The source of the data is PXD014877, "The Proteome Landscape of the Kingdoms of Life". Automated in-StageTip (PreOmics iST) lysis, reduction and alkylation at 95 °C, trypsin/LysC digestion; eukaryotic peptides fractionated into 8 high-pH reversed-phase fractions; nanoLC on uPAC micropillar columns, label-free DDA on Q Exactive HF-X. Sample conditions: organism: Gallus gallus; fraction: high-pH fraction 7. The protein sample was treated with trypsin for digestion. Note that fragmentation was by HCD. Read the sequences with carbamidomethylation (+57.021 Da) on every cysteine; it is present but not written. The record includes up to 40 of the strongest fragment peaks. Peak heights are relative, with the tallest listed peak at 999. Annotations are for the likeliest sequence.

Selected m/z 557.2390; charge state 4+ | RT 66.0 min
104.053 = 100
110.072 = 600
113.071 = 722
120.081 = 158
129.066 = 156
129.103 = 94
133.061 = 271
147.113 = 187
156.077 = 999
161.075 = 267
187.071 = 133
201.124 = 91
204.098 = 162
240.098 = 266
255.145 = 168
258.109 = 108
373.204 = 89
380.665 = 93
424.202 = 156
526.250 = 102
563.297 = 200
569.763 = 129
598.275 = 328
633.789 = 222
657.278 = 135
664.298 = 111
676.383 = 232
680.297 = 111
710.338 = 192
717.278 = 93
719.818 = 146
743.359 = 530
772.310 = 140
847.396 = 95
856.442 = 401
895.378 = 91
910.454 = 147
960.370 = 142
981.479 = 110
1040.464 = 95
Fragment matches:
104.053  M immonium
110.072  H immonium
120.081  F immonium
129.066  internal GA
156.077  y1
161.075  a2
187.071  internal DA
240.098  b6-18^2+
255.145  y2
424.202  y8^2+
526.250  y10^2+
569.763  y11^2+
598.275  y12^2+
633.789  y13^2+
710.338  y7
717.278  b8
719.818  y15^2+
847.396  y8
960.370  b11
Candidates, best first:
* GMGGHGYGAGDAGSGFHGGGHFVH | highly likely
Elemental formula: C96H128N32O29S | Theoretical neutral mass: 2224.9246 Da | Error: +1.0 ppm | Cleavage: one end was not made by the enzyme | Residues whose order the peaks leave open: G1-G8, G10-D11, G15-F16, G18-F22